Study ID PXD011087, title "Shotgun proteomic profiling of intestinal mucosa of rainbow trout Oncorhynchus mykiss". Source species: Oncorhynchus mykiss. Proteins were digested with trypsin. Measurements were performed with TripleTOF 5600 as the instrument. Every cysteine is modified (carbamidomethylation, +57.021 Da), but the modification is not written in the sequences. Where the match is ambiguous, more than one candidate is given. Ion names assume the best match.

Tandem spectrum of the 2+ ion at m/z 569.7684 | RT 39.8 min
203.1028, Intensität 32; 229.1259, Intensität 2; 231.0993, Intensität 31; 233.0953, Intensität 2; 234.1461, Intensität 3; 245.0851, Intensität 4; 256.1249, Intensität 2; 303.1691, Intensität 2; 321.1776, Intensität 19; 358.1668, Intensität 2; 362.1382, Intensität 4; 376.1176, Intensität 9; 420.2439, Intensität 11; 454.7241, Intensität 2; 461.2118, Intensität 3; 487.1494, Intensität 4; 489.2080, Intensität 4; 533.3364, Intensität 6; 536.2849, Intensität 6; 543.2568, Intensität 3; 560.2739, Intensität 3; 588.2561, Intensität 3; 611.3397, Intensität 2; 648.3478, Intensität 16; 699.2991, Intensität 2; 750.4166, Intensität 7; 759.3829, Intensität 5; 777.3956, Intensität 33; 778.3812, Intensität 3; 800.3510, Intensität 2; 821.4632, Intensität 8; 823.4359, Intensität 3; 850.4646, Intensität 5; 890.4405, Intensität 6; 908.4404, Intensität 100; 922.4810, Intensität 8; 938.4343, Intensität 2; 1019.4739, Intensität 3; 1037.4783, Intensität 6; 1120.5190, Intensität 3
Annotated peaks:
ion	m/z
a2	203.1028
b2	231.0993
y2	234.1461
y3-H2O	303.1691
y3	321.1776
b3	362.1382
internal MED	376.1176
y4	420.2439
y8++	454.7241
y5	533.3364
y6	648.3478
y7-H2O	759.3829
y7	777.3956
b7-H2O	800.3510
y8-H2O	890.4405
y8	908.4404
y9-H2O	1019.4739
y9	1037.4783
Top hit: TEMEDLVSSK
Estimated probability: 99%
Alternative assignments: none
PTMs: none
Molecular formula: C46H79N11O20S
Bonds covered: 8 of 9
Neutral mass: 1137.522 Da
Order not shown by the fragments: S9-K10